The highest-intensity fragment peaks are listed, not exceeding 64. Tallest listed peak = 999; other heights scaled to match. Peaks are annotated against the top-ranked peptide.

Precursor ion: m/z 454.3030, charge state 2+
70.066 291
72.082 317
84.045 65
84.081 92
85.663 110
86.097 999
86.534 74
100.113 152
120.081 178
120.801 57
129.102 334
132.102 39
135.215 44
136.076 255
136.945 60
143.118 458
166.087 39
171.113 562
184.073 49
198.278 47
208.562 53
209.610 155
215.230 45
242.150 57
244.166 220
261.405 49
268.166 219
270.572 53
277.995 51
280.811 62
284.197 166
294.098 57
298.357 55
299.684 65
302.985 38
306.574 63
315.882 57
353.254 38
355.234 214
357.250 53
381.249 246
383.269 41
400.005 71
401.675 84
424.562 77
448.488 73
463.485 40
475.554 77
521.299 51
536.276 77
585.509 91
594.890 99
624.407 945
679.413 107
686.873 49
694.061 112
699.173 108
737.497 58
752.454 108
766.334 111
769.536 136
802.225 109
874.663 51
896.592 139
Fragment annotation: 70.066 = imm. P, 72.082 = imm. V, 84.081 = imm. K-NH3, 86.097 = imm. L/I, 129.102 = y1-H2O, 143.118 = a2, 171.113 = b2, 244.166 = y2, 268.166 = internal-PAV, 284.197 = b3, 353.254 = a4, 357.250 = y3, 381.249 = b4, 624.407 = y6, 737.497 = y7
Best candidate: AVLPAVIPK (near certain, 99%)
Mods: none
Calculated mass: 906.5902 Da
Share of listed intensity explained: 55%
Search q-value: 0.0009

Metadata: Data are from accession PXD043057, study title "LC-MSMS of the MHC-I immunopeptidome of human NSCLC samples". The sample derives from Homo sapiens. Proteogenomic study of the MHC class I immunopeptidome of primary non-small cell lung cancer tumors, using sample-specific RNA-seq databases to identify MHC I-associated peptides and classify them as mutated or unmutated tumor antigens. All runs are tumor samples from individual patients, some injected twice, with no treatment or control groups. Experimental condition: material: lung tumor tissue; clinical group: non-small cell lung carcinoma; extract: MHC class I immunoprecipitation (W6/32), eluted peptides. The peptides were not produced by a protease digestion step. These spectra were measured on orbitrap.